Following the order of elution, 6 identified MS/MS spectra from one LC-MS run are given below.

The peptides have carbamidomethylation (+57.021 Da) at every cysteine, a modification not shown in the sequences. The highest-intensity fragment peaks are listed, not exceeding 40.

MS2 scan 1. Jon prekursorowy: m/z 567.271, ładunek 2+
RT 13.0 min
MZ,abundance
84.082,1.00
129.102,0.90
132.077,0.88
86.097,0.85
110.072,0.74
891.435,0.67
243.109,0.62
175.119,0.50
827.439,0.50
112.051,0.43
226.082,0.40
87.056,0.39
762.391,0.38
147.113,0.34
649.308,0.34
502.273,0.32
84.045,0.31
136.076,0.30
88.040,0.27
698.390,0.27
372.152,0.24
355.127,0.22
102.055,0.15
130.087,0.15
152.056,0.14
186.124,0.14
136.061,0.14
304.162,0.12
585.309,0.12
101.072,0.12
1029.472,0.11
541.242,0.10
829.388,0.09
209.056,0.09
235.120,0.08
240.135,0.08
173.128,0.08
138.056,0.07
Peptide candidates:
1. NQELM(ox)NNVR, probability 0.99
Modifications: oxidation on M5; Protein: Trigger factor (tig, Q7N0L2)
Peak identities:
m/z 84.045: E-H2O immonium
m/z 86.097: L/I immonium
m/z 87.056: a1
m/z 101.072: Q immonium
m/z 102.055: E immonium
m/z 175.119: y1
m/z 226.082: b2-NH3
m/z 243.109: b2
m/z 355.127: b3-NH3
m/z 372.152: b3
m/z 502.273: y4
m/z 585.309: y5-CH4SO
m/z 649.308: y5
m/z 698.390: y6-CH4SO
m/z 762.391: y6
m/z 827.439: y7-CH4SO
m/z 891.435: y7

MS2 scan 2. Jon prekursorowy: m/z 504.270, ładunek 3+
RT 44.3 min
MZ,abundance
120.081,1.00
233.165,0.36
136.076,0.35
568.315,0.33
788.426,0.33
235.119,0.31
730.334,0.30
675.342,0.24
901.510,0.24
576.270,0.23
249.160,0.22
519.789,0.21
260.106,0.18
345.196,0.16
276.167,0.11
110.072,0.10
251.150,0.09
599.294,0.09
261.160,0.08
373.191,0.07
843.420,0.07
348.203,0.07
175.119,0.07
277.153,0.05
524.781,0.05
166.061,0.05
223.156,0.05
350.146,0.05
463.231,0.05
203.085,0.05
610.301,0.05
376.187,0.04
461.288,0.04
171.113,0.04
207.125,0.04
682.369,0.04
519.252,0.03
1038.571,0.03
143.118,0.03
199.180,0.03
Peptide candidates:
1. FLDPHLLVGNETR, probability 0.99
Modifications: none; Protein: Selenide, water dikinase (selD, Q7N406)
Peak identities:
m/z 110.072: H immonium
m/z 120.081: F immonium
m/z 175.119: y1
m/z 207.125: int. PH-CO
m/z 223.156: int. HL-CO
m/z 233.165: a2
m/z 235.119: int. PH
m/z 251.150: int. HL
m/z 261.160: b2
m/z 276.167: y2
m/z 348.203: int. PHL
m/z 350.146: int. DPH
m/z 376.187: b3
m/z 461.288: int. PHLL
m/z 463.231: int. LDPH
m/z 519.252: y4
m/z 519.789: y9++
m/z 568.315: y10++
m/z 576.270: y5
m/z 610.301: b5
m/z 675.342: y6
m/z 682.369: y12++
m/z 788.426: y7
m/z 901.510: y8
m/z 1038.571: y9

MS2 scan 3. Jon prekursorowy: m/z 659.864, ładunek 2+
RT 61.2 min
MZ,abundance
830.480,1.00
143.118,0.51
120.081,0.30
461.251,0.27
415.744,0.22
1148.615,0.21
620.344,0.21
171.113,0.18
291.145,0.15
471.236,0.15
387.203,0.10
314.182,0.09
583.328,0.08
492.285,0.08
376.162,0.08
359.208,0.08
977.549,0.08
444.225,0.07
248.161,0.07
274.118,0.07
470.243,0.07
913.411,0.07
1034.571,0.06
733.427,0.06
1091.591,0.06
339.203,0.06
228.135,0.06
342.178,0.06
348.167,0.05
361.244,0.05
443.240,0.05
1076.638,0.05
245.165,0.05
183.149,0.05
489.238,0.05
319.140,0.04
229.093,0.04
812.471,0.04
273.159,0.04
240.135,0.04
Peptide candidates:
1. GLGGGFPIGAMLTK, probability 0.99
Modifications: none; Protein: Succinylornithine transaminase (astC, Q7N2G7)
Peak identities:
m/z 120.081: F immonium
m/z 143.118: a2
m/z 171.113: b2
m/z 228.135: b3
m/z 248.161: y2
m/z 314.182: a5
m/z 319.140: int. GGGF
m/z 339.203: int. PIGA
m/z 342.178: b5
m/z 361.244: y3
m/z 415.744: y8++
m/z 470.243: int. PIGAM
m/z 471.236: b6-H2O
m/z 492.285: y4
m/z 583.328: int. PIGAML
m/z 620.344: y6
m/z 733.427: y7
m/z 812.471: y8-H2O
m/z 830.480: y8
m/z 977.549: y9
m/z 1034.571: y10
m/z 1091.591: y11
m/z 1148.615: y12

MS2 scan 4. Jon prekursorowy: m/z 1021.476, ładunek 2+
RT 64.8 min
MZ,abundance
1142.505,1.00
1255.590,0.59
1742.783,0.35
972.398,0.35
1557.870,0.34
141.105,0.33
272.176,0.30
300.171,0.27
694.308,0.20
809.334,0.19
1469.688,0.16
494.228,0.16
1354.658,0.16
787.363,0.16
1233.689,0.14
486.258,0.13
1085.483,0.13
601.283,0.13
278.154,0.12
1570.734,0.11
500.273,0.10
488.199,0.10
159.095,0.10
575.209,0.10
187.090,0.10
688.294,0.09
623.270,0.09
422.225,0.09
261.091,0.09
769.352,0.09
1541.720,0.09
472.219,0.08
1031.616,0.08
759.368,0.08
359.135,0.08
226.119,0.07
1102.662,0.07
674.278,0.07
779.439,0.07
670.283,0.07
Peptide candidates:
1. LWGDTDVIGLYDAETDMK, probability 0.99
Modifications: none; Protein: Ribosomal protein L11 methyltransferase (prmA, P60092)
Peak identities:
m/z 159.095: W immonium
m/z 272.176: a2
m/z 278.154: y2
m/z 300.171: b2
m/z 359.135: int. WGD
m/z 472.219: b4
m/z 494.228: y4
m/z 623.270: y5
m/z 670.283: b6-H2O
m/z 688.294: b6
m/z 694.308: y6
m/z 759.368: a7
m/z 769.352: b7-H2O
m/z 787.363: b7
m/z 809.334: y7
m/z 972.398: y8
m/z 1085.483: y9
m/z 1142.505: y10
m/z 1255.590: y11
m/z 1354.658: y12
m/z 1469.688: y13
m/z 1570.734: y14
m/z 1742.783: y16
Probably co-isolated: KDELPQVMAGLGIAVVSTSK, charge 2, m/z 1022.07; its peaks: y4 422.225, b4 486.258, y11 1031.616, y12 1102.662, y13 1233.689, y16 1557.870

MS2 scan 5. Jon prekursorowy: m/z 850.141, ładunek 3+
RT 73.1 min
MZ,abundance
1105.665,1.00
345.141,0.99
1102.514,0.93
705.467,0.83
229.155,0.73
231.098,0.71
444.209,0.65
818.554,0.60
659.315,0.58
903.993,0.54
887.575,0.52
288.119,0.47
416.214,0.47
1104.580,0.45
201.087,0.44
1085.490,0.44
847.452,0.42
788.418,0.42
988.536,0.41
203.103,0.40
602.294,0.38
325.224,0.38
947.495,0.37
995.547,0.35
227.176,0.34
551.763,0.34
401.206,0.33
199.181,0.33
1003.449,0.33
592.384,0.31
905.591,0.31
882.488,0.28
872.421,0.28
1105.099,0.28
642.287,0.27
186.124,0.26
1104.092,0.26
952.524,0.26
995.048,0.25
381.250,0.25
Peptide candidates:
1. TENVGPYQNVPVKPVAILSAEIIP, probability 0.90
Modifications: none; Protein: Peptidyl-prolyl cis-trans isomerase (ppiA, A0A6L9JJK9)
Peak identities:
m/z 203.103: a2
m/z 229.155: y2
m/z 231.098: b2
m/z 288.119: int. SAE
m/z 325.224: int. PVK
m/z 345.141: b3
m/z 381.250: int. PVAI
m/z 401.206: int. LSAE
m/z 416.214: a4
m/z 444.209: b4
m/z 592.384: int. PVKPVA
m/z 602.294: int. PYQNV
m/z 847.452: b16++
m/z 903.993: b17++
m/z 995.048: b19-H2O++
m/z 995.547: b19-NH3++
m/z 1003.449: b9
m/z 1085.490: b10-NH3
m/z 1102.514: b10
m/z 1104.092: b21++
m/z 1104.580: b21++ isotope
m/z 1105.099: b21++ 2nd isotope

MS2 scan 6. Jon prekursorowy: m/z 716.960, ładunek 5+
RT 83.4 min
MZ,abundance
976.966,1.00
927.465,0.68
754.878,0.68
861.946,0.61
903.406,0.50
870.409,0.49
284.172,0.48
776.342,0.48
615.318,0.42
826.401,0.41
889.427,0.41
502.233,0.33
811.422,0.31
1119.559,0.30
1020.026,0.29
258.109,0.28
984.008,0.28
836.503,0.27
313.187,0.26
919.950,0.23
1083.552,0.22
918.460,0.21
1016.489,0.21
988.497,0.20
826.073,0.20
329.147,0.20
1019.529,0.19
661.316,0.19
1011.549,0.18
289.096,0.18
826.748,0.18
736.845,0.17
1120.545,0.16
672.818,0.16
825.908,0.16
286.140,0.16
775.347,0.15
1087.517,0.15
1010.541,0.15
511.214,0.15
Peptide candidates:
1. MLEQICQLAQEAGAAIMTIYQDEHPLKVDHK, probability 0.99
Modifications: only the fixed ones; Protein: 3'(2'),5'-bisphosphate nucleotidase CysQ (cysQ, A0A6L9JSW5)
Peak identities:
m/z 258.109: int. EQ
m/z 284.172: y2
m/z 289.096: int. CQ
m/z 313.187: int. QLA
m/z 329.147: int. AQE
m/z 502.233: b4
m/z 615.318: b5
m/z 754.878: y12++
m/z 775.347: b6
m/z 811.422: y13++
m/z 836.503: y7
m/z 861.946: y14++
m/z 903.406: b7
m/z 918.460: y15-H2O++
m/z 927.465: y15++
m/z 984.008: y16++
m/z 988.497: a8
m/z 1016.489: b8
m/z 1019.529: y17++
m/z 1020.026: y17++ isotope
m/z 1083.552: y19++

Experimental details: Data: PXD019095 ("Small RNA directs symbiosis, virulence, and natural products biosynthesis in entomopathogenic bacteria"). The sample comes from Photorhabdus laumondii. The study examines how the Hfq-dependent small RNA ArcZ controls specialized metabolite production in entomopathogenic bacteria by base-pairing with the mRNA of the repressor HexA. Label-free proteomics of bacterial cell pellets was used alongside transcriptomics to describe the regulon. Protease for the digest: trypsin. Which instrument? Q Exactive.